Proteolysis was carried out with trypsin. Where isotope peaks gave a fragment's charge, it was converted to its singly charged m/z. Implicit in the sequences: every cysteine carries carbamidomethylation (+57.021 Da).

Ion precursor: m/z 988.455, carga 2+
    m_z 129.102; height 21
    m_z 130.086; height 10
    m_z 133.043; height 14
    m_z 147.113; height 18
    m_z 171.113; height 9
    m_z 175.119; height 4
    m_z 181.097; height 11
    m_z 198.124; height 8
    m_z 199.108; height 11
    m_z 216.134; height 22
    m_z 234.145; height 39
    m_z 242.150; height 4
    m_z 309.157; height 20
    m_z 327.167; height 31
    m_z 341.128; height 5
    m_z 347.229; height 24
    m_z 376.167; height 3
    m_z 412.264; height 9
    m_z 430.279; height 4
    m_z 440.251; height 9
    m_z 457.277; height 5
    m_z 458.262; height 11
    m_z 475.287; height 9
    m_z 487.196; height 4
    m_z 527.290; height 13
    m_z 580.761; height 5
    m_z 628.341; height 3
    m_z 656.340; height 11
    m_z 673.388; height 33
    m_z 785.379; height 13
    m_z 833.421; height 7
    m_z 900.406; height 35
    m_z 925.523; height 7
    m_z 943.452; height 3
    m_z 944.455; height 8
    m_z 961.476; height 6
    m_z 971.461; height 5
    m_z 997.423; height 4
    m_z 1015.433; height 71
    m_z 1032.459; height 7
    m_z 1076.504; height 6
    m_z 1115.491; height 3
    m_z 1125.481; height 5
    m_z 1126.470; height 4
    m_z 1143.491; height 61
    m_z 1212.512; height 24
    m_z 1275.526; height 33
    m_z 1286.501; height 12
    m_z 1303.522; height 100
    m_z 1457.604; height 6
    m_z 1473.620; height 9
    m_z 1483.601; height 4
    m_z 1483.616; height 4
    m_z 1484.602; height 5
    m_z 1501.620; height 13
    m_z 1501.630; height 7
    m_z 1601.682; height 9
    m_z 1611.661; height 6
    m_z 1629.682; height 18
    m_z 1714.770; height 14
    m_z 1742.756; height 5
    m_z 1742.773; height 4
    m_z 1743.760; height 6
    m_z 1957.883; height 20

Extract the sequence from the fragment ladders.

Since the precursor at m/z 988.455 has charge 2+, its neutral mass is 1974.895 Da.

y ladder (C-terminus first), start = water + proton (19.018):
y1 147.113: +128.095 = K
y2 234.145: +87.032 = S
y3 347.229: +113.084 = L/I
y4 475.287: +128.058 = Q
y6 673.388: +198.101 = a gap (could be P + T, in either order)
y7 833.421: +160.033 = C(+57.02)
y8 961.476: +128.055 = Q
y9 1076.504: +115.028 = D
MH+ minus the last y ion: 899.40 = an unread stretch

b series | from N-terminus | start H+ (1.007):
b ion 412.264: +411.257 = an unread stretch
b ion 527.290: +115.026 = D
b ion 656.340: +129.050 = E
b ion 785.379: +129.039 = E
b ion 900.406: +115.027 = D
b ion 1015.433: +115.027 = D
b ion 1143.491: +128.058 = Q
b ion 1303.522: +160.031 = C(+57.02)
b ion 1501.620: +198.098 = a gap (could be P + T, in either order)
b ion 1629.682: +128.062 = Q
b ion 1742.773: +113.091 = L/I
Last b -> MH+ - H2O (whole peptide): 215.12 = a gap (could be K + S, in either order)

Result: <gap 411.257>DEEDDQC<gap 198.098>QLSK, incomplete where a mass is shown. L = Leu or Ile.

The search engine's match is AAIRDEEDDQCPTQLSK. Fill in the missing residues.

411.257 = AAIR (calculated 411.259)
198.098 = PT (calculated 198.100)
Its calculated mass is 1974.895 Da, and the precursor gives 1974.895.

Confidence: 0.99
Labelled peaks: 129.102 [y1-H2O]; 130.086 [y1-NH3]; 133.043 [imm C(cam)]; 147.113 [y1]; 171.113 [int. PT-CO]; 181.097 [int. PT-H2O]; 199.108 [int. PT]; 216.134 [y2-H2O]; 234.145 [y2]; 242.150 [int. QL]; 309.157 [int. PTQ-H2O]; 327.167 [int. PTQ]; 347.229 [y3]; 412.264 [b4]; 440.251 [int. PTQL]; 457.277 [y4-H2O]; 458.262 [y4-NH3]; 475.287 [y4]; 487.196 [int. QCPT]; 527.290 [b5]; 628.341 [a6]; 656.340 [b6]; 673.388 [y6]; 785.379 [b7]; 833.421 [y7]; 900.406 [b8]; 944.455 [y8-NH3]; 961.476 [y8]; 997.423 [b9-H2O]; 1015.433 [b9]; 1076.504 [y9]; 1115.491 [a10]; 1125.481 [b10-H2O]; 1126.470 [b10-NH3]; 1143.491 [b10]; 1275.526 [a11]; 1286.501 [b11-NH3]; 1303.522 [b11]; 1473.620 [a13]; 1483.616 [b13-H2O]; 1484.602 [b13-NH3]; 1501.620 [b13]; 1601.682 [a14]; 1611.661 [b14-H2O]; 1629.682 [b14]; 1714.770 [a15]; 1742.773 [b15]